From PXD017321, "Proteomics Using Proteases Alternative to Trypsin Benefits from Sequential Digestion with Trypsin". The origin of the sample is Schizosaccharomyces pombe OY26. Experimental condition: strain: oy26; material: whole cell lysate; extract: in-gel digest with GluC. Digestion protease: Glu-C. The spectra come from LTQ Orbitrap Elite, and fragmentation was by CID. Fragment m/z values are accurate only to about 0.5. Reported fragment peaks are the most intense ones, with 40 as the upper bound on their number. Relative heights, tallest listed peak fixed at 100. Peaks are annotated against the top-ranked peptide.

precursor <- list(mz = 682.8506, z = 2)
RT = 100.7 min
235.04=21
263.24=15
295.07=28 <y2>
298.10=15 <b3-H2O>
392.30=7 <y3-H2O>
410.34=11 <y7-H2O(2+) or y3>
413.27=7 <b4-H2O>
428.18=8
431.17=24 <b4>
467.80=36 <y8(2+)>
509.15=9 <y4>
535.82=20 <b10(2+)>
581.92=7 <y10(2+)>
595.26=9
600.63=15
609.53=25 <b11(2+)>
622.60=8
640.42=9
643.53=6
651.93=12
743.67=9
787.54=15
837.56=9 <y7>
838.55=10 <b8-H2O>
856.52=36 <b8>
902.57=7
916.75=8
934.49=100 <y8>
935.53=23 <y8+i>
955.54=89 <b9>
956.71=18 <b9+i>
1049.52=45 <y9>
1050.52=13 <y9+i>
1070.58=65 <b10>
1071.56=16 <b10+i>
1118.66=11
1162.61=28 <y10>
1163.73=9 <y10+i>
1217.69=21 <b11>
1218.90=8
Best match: TTIDPSKIVDFE [secure]
Mods: none
Chemical formula: C61H97N13O22
Theoretical neutral mass: 1363.6871 Da
Precursor mass error: -0.3 ppm
Share of listed intensity explained: 81%
Cleavages seen: 8 of 11
Protein: Aspartyl aminopeptidase 1 (ape4, O36014)
Residues: 226-237
Species: Schizosaccharomyces pombe